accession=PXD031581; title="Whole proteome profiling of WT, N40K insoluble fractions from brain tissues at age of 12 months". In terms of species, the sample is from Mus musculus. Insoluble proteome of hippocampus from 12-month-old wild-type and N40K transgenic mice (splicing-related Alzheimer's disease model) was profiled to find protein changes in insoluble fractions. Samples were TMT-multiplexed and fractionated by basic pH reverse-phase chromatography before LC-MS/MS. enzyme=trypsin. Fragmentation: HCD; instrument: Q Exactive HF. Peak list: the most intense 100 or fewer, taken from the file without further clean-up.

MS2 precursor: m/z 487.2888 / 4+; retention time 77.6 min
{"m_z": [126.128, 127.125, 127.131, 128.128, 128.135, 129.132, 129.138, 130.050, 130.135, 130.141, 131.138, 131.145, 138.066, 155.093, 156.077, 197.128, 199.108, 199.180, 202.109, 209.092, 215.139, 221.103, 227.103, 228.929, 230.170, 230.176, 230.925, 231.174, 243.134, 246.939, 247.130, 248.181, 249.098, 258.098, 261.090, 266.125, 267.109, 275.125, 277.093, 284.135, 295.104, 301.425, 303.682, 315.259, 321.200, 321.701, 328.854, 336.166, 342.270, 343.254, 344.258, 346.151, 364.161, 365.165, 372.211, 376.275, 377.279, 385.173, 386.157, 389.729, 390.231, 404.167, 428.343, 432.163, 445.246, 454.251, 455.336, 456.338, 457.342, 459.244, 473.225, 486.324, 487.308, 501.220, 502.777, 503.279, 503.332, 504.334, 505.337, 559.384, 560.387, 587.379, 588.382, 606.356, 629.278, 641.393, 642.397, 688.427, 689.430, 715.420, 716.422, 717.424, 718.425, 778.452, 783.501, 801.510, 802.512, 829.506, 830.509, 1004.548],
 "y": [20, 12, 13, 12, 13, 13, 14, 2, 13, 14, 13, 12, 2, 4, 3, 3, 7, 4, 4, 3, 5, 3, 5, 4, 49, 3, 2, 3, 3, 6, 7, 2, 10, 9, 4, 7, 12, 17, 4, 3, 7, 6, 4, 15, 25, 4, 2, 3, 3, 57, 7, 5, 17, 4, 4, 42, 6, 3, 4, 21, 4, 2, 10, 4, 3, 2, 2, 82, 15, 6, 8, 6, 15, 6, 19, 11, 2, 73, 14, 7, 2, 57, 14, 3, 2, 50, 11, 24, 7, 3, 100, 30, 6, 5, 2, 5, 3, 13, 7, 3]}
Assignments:
376.275: y(1)
504.334: y(2)
641.393: y(3)
321.200: y(3)++
778.452: y(4)
389.729: y(4)++
454.251: y(5)++
1004.548: y(6)
502.777: y(6)++
343.254: b(1)
456.338: b(2)
587.379: b(3)
716.422: b(4)
829.506: b(5)
486.324: y(2)-H2O
445.246: y(5)-H2O++
315.259: a(1)
428.343: a(2)
559.384: a(3)
688.427: a(4)
801.510: a(5)
199.108: int. PE-CO
209.092: int. PE-H2O
215.139: int. EI-CO
227.103: int. PE
243.134: int. EI
247.130: int. HH-CO
249.098: int. EH-H2O
261.090: int. ME
266.125: int. HQ
267.109: int. EH
275.125: int. HH
346.151: int. PEH-H2O
364.161: int. PEH
386.157: int. EHH-H2O
404.167: int. EHH
501.220: int. PEHH
629.278: int. PEHHQ
230.170: tag ion
126.128: reporter
127.125: reporter
127.131: reporter
128.128: reporter
128.135: reporter
129.132: reporter
129.138: reporter
130.135: reporter
130.141: reporter
131.138: reporter
131.145: reporter
231.174: tag ion iso1
321.701: y(3)++ iso1
344.258: b(1) iso1
365.165: int. PEH iso1
377.279: y(1) iso1
390.231: y(4)++ iso1
457.342: b(2) iso1
503.279: y(6)++ iso1
505.337: y(2) iso1
560.387: a(3) iso1
588.382: b(3) iso1
642.397: y(3) iso1
689.430: a(4) iso1
717.424: b(4) iso1
718.425: b(4) iso2
802.512: a(5) iso1
830.509: b(5) iso1
Plausible peptides: {"(tmt)-LLMEIIPEHHQK(tmt)": "99%"}
Calculated mass: 1945.1225 Da | Mass error: +1.9 ppm | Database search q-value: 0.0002